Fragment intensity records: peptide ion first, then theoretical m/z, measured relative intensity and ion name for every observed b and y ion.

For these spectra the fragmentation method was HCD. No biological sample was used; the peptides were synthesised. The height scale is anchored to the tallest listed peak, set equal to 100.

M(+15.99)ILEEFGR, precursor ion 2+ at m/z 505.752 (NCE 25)
175.119 | 1 y1; 232.140 | 5 y2; 261.127 | 32 b2; 374.211 | 24 b3; 375.693 | 3 y6^2; 379.209 | 13 y3; 432.235 | 1 y7^2; 503.253 | 4 b4; 508.251 | 18 y4; 632.296 | 2 b5;
637.294 | 51 y5; 750.378 | 100 y6; 779.364 | 1 b6; 863.462 | 6 y7

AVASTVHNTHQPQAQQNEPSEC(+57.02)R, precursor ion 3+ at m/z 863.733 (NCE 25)
171.113 | 16 b2; 175.119 | 3 y1; 242.150 | 7 b3; 329.182 | 4 b4; 335.150 | 14 y2; 430.230 | 4 b5; 509.757 | 6 b10^2; 573.786 | 59 b11^2; 648.277 | 46 y5; 666.357 | 7 b7;
686.342 | 20 b13^2; 721.860 | 23 b14^2; 722.318 | 100 y12^2; 777.320 | 20 y6; 785.890 | 24 b15^2; 849.919 | 23 b16^2; 854.876 | 12 y14^2; 891.362 | 22 y7; 905.400 | 7 y15^2; 906.940 | 15 b17^2;
962.422 | 13 y16^2; 971.462 | 35 b18^2; 1018.506 | 15 b10; 1019.421 | 18 y8; 1030.951 | 44 y17^2; 1080.485 | 11 y18^2; 1128.025 | 3 b21^2; 1131.009 | 7 y19^2; 1146.565 | 43 b11; 1174.525 | 11 y20^2;
1210.044 | 18 y21^2; 1218.517 | 12 y10; 1346.575 | 5 y11; 1443.628 | 23 y12

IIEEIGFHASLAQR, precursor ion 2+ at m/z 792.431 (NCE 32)
175.119 | 21 y1; 227.175 | 40 b2; 303.178 | 4 y2; 356.218 | 25 b3; 374.215 | 8 y3; 391.717 | 9 y7^2; 465.251 | 6 y8^2; 485.261 | 32 b4; 487.299 | 5 y4; 493.762 | 8 y9^2;
550.304 | 18 y10^2; 574.331 | 24 y5; 598.345 | 2 b5; 614.825 | 8 y11^2; 645.368 | 37 y6; 655.366 | 3 b6; 679.347 | 25 y12^2; 735.889 | 12 y13^2; 782.427 | 45 y7; 802.435 | 3 b7;
929.495 | 19 y8; 939.493 | 4 b8; 986.517 | 100 y9; 1097.563 | 2 b10; 1099.601 | 24 y10; 1228.643 | 19 y11; 1357.686 | 31 y12; 1409.742 | 2 b13

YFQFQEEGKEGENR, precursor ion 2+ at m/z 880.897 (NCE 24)
175.119 | 6 y1; 289.162 | 33 y2; 311.139 | 19 b2; 439.198 | 48 b3; 475.226 | 32 y4; 586.266 | 21 b4; 604.269 | 31 y5; 661.802 | 36 y11^2; 714.325 | 11 b5; 725.831 | 100 y12^2;
732.363 | 8 y6; 789.385 | 53 y7; 799.366 | 47 y13^2; 843.367 | 13 b6; 918.428 | 41 y8; 972.410 | 9 b7; 1047.470 | 46 y9; 1157.526 | 12 b9; 1175.529 | 46 y10; 1286.569 | 18 b10;
1322.597 | 54 y11; 1450.656 | 14 y12; 1472.633 | 16 b12; 1586.676 | 6 b13

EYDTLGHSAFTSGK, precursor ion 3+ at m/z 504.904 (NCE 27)
147.113 | 4 y1; 196.611 | 1 y4^2; 204.134 | 5 y2; 270.145 | 2 y5^2; 291.166 | 7 y3; 293.113 | 2 b2; 392.214 | 10 y4; 408.140 | 1 b3; 417.709 | 23 y8^2; 446.220 | 89 y9^2;
502.762 | 71 y10^2; 539.282 | 11 y5; 553.285 | 59 y11^2; 610.320 | 8 y6; 610.799 | 100 y12^2; 692.331 | 7 y13^2; 697.352 | 23 y7; 834.410 | 3 y8; 891.432 | 8 y9; 1004.516 | 1 y10